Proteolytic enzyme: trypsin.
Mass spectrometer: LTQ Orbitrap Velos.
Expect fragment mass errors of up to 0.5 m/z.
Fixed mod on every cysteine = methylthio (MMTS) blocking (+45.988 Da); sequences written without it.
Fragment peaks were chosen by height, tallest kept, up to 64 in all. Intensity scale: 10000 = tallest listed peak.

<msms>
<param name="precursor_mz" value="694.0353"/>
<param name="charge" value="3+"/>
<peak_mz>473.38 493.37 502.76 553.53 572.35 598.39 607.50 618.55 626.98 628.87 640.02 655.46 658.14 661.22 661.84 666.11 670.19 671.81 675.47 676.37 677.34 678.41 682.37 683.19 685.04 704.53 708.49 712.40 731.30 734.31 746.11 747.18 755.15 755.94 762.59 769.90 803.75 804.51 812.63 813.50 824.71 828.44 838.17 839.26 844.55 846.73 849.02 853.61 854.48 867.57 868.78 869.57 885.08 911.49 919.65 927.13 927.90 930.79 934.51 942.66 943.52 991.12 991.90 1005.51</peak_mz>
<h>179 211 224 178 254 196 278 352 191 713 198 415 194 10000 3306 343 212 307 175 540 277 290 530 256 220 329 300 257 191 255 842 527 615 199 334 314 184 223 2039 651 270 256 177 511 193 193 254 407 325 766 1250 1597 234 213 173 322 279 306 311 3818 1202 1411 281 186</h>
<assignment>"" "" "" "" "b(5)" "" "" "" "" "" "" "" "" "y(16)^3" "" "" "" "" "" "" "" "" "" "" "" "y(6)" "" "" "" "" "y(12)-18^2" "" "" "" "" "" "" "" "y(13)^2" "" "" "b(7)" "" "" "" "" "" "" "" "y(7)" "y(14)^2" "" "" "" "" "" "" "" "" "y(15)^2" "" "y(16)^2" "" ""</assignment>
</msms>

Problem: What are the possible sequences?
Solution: VPFLDQQFTHYFLSLPK
Probability: 0.99

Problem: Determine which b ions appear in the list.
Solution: b5 and b7.

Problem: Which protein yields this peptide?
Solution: Asparagine synthetase [glutamine-hydrolyzing] (BEMITA_LOCUS1832, A0A9P0A2W4), residues 416 to 432.